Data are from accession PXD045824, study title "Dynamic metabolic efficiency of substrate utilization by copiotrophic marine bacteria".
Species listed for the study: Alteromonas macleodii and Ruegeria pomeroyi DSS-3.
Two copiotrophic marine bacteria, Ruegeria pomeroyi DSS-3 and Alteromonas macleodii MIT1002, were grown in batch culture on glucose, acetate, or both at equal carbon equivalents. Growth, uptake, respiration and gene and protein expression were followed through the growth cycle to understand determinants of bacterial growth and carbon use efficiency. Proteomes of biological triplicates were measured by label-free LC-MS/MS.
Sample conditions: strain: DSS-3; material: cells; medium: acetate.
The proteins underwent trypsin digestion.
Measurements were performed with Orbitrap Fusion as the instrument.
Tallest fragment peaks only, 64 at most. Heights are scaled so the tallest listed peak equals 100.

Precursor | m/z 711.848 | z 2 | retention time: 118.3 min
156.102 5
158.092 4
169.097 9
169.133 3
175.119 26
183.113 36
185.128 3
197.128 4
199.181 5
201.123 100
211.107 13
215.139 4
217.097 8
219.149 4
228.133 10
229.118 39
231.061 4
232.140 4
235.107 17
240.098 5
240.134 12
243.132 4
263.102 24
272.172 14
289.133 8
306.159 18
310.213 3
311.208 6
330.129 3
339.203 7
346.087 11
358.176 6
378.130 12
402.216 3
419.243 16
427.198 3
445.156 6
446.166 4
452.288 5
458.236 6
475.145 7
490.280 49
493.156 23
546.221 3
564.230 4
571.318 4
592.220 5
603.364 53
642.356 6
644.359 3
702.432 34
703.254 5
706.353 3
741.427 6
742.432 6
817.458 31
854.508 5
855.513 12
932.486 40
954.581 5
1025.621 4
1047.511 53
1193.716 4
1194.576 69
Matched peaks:
- 175.119: y1 +R
- 306.159: y2 +M
- 419.243: y3 +L
- 490.280: y4 +A
- 603.364: y5 +I
- 702.432: y6 +V
- 817.458: y7 +D
- 932.486: y8 +D
- 1047.511: y9 +D
- 1194.576: y10 +F
- 229.118: b2 +EV
- 158.092: y1-17
- 289.133: y2-17
- 402.216: y3-17
- 458.236: y8-17^2+
- 211.107: b2-18
- 358.176: b3-18
- 703.254: b6-18
- 201.123: a2
- 185.128: internal IA
- 231.061: internal DD
- 235.107: internal FD-28
- 263.102: internal FD
- 330.129: internal DDV
- 346.087: internal DDD
- 378.130: internal FDD
- 445.156: internal DDDV
- 493.156: internal FDDD
ID: EVFDDDVIALMR, 99%
Mods: none | Chemical formula: C62H99N15O21S | Calculated mass: 1421.6861 Da | Explained intensity: 74% | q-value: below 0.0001 | Precursor neutral mass: 1421.681 Da | Residues whose order the peaks leave open: E1-V2